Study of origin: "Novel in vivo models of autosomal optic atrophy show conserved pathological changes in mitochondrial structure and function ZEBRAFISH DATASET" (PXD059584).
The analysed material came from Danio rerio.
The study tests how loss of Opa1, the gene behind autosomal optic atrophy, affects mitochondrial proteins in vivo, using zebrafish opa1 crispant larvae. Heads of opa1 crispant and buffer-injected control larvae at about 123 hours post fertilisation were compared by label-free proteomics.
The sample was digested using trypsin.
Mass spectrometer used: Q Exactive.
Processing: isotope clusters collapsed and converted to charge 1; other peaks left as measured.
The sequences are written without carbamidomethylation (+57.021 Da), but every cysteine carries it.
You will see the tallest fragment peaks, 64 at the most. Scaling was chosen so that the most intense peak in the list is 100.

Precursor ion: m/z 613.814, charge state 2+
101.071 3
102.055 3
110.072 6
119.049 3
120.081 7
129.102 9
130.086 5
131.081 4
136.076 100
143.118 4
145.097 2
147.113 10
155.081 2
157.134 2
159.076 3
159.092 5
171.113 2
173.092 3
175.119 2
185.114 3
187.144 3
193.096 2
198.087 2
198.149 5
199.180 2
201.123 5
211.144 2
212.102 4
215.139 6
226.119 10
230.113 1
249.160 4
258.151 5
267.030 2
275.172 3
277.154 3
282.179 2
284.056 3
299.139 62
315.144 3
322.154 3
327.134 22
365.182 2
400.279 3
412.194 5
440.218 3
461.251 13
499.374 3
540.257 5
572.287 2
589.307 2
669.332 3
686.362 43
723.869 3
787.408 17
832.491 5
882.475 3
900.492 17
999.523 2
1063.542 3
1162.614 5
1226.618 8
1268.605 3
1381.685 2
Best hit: YYLTPQWQK, 99%
PTMs: none; Formula: C60H83N13O15; Calculated monoisotopic mass: 1225.6132 Da; Intensity explained: 76%; Backbone bonds with an ion: 7 of 8; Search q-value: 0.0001; From protein: Transporter (slc6a9, Q4FIV6); Neutral mass: 1225.613 Da; Residues the ladder does not order: none
What each peak is:
147.113: y1
275.172: y2
461.251: y3
589.307: y4
686.362: y5
787.408: y6
900.492: y7
327.134: b2
440.218: b3
129.102: y1-18
130.086: y1-17
572.287: y4-17
669.332: y5-17
882.475: y7-18
299.139: a2
1226.618: prec
187.144: int. LT-28
215.139: int. LT
226.119: int. PQ
249.160: int. YL-28
277.154: int. YL
315.144: int. QW
540.257: int. PQWQ
101.071: immonium Q
136.076: immonium Y
159.092: immonium W